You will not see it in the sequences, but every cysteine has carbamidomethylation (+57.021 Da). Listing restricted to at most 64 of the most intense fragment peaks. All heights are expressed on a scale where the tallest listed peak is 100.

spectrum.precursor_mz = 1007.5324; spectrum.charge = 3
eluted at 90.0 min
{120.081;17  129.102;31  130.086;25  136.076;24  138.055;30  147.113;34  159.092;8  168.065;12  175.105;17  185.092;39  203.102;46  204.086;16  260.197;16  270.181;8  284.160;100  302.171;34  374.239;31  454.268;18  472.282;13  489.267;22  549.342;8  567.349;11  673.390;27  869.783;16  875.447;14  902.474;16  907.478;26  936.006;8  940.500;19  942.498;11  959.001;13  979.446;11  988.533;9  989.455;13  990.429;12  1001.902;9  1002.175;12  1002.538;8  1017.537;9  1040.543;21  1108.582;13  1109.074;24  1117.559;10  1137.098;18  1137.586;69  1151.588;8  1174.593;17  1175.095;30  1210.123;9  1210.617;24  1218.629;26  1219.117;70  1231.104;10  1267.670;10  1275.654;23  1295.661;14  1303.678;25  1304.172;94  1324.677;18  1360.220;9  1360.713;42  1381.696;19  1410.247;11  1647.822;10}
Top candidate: TTVLGLYGHYIRPQVGNYLSDAIDNIK [99%]
Modifications: none | Elemental formula: C137H214N36O41 | Precursor error: -0.4 ppm | Share of listed intensity explained: 48% | Backbone bonds with an ion: 16 of 26 | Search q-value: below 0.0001 | Protein match: Apolipoprotein A-II (apoa2, A0A8C4DAE6) | Residues: 107-133 | Order taken from the database: L6-Y7, Y10-N17, S20-D21
Fragment ions: 284.160: b3-H2O, 203.102: b2, 185.092: b2-H2O, 147.113: y1, 302.171: b3, 129.102: y1-H2O, 374.239: y3, 1175.095: b21 2+ iso1, 673.390: y6, 1303.678: y23 2+, 130.086: y1-NH3, 1109.074: y19 2+ iso1, 136.076: immonium Y, 489.267: y4, 1137.098: y20 2+, 454.268: b5-H2O, 175.105: a2, 1174.593: b21 2+, 260.197: y2, 875.447: y8, 472.282: b5, 1108.582: y19 2+, 942.498: b9, 567.349: b6-H2O, 1360.220: y24 2+, 988.533: y9, 1210.123: b22 2+, 270.181: int VLG, 1151.588: y10

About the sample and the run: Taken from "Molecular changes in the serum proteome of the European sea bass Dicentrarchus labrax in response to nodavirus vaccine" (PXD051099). Material from Dicentrarchus labrax was analysed. Experimental condition: material: blood serum. enzyme=trypsin. The mass spectrometer used for acquisition was Orbitrap Exploris 480.